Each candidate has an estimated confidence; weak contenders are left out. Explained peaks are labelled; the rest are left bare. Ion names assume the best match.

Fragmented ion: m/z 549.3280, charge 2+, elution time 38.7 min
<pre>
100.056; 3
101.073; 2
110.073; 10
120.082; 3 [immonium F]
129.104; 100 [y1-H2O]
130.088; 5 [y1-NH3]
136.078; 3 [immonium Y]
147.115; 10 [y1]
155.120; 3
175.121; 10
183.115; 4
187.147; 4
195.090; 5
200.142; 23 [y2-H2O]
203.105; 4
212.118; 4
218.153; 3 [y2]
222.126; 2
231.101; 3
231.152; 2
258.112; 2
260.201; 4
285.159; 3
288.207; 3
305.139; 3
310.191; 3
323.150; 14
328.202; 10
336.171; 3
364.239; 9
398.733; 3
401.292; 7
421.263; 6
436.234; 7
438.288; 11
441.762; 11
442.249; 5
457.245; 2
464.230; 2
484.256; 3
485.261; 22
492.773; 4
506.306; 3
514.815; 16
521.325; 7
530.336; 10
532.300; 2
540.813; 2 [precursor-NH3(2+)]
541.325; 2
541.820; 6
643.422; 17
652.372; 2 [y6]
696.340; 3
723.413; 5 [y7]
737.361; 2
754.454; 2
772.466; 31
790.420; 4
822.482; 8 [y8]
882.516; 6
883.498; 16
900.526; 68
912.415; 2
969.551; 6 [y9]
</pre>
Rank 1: KFVASAYLAK, fairly high
Modified residues: none
Elemental formula: C53H84N12O13
Calculated monoisotopic mass: 1096.6281 Da
Intensity explained: 31%
Bonds covered: 6 of 9
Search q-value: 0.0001
Protein match: Class I SAM-dependent rRNA methyltransferase (RAK27_01130, A0AAW9JY28)
Protein positions: 46-55
Protein's organism: Carnobacterium maltaromaticum
Order not fixed by the main ion series: S5-L8

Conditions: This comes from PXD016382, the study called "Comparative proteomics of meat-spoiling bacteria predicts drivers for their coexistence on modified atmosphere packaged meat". The protease here was trypsin. Data were collected with HCD fragmentation on Q Exactive HF-X.